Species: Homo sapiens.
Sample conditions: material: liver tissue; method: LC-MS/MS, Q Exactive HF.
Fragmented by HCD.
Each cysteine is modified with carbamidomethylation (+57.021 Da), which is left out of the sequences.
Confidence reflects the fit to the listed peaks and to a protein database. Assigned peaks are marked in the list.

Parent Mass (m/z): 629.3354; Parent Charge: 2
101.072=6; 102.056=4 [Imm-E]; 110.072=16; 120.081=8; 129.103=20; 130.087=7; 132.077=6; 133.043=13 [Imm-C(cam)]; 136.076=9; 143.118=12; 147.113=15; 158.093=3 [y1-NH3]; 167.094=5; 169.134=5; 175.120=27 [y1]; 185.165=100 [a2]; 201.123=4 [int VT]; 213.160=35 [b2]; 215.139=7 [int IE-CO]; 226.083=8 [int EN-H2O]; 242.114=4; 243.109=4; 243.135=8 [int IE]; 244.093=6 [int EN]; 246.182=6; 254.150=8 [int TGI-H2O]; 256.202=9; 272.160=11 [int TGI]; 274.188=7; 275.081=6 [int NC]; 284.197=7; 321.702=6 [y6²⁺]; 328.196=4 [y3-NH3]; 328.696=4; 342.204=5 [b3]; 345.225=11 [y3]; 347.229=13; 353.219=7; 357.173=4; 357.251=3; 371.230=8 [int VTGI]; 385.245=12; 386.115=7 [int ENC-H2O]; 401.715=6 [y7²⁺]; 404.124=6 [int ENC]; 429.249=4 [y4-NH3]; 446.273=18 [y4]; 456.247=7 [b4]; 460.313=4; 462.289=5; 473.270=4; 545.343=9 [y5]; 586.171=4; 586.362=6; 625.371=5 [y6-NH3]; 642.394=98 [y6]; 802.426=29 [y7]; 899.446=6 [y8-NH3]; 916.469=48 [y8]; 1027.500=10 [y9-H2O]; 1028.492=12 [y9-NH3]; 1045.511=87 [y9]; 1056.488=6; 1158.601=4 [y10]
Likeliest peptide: VIENCPVTGIR (prob. 0.99)
Formula: C53H92N16O17S | Monoisotopic mass: 1256.6547 Da | Precursor error: +1.2 ppm | Protein match: Sarcosine dehydrogenase, mitochondrial (SARDH, Q9UL12) | Residues: 231-241 | Protein's organism: Homo sapiens | Neutral mass: 1256.656 Da | Order not fixed by the main ion series: G9-I10